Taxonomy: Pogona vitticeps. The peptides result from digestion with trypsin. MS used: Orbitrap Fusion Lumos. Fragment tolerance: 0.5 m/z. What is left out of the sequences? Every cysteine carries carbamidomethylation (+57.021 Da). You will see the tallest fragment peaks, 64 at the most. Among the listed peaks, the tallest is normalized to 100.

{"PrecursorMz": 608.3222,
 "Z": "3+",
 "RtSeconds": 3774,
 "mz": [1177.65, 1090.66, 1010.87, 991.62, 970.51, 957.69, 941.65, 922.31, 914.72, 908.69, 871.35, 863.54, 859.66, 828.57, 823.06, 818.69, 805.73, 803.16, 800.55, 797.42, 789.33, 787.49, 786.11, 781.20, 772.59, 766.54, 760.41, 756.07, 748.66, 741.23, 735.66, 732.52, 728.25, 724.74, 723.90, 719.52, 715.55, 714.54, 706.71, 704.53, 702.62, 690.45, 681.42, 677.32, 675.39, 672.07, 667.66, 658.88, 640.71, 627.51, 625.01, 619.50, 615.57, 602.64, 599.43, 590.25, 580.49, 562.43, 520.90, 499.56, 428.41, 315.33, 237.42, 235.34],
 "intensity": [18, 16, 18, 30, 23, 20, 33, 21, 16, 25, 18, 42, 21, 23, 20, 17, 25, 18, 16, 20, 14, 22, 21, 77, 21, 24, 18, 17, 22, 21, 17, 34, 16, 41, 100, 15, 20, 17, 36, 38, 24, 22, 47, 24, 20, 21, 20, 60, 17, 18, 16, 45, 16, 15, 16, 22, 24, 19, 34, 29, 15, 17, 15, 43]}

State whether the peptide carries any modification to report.
None.

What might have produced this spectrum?
DFNPTASVKMLPTFVR (0.99)

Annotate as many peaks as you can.
619.50 → y5
732.52 → y6
863.54 → y7
991.62 → y8
1090.66 → y9
1177.65 → y10
625.01 → y11^2+
675.39 → y12^2+
723.90 → y13^2+
781.20 → y14^2+
714.54 → y6-H2O
766.54 → b14-H2O^2+
235.34 → a2

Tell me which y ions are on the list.
y5, y6, y7, y8, y9, y10, y11, y12, y13 and y14.

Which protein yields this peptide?
hexokinase (LOC110086784, A0A6J0UWE8), residues 54 to 69.

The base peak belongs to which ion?
m/z: 723.90 | Ion: y13^2+ | Description: the last 13 residues (PTASVKMLPTFVR), charge 2+

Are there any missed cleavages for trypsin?
1: after K9.